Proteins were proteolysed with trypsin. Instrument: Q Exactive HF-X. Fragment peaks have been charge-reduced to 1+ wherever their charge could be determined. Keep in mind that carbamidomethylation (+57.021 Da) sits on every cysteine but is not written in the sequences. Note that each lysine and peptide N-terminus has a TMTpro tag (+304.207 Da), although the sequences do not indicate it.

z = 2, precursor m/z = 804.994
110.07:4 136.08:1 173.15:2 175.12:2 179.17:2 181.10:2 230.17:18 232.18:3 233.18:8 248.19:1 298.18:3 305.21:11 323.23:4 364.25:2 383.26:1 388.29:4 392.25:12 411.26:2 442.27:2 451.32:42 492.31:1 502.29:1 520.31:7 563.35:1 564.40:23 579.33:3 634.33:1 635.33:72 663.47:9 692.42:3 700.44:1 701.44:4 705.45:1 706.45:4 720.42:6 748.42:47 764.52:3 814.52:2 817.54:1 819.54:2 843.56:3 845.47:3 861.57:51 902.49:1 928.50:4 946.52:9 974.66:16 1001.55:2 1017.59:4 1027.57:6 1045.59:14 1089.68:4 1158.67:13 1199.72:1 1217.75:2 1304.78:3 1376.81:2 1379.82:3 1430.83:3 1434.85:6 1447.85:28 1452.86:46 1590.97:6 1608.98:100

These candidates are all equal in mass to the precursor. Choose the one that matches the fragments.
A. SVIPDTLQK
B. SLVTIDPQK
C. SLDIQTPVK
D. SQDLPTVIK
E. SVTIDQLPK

D = SQDLPTVIK.

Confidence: almost certain, 99%
Ions assigned: precursor+ = 1608.98 | b3+ = 635.33 | y5+ = 861.57 | b4+ = 748.42 | y1+ = 451.32 | y2+ = 564.40 | y6+ = 974.66 | b7+ = 1045.59 | b8+ = 1158.67 | b1+ = 392.25 | cleaved tag = 305.21 | b6+ = 946.52 | y3+ = 663.47 | b2+ = 520.31 | a4+ = 720.42 | b7-H2O+ = 1027.57 | y7+ = 1089.68 | b6-H2O+ = 928.50 | a7+ = 1017.59 | y4+ = 764.52 | internal PTV = 298.18 | b5+ = 845.47 | y5-H2O+ = 843.56 | a1+ = 364.25 | internal LPTV = 411.26 | y8+ = 1217.75 | a2+ = 492.31 | b2-H2O+ = 502.29 | y8-H2O+ = 1199.72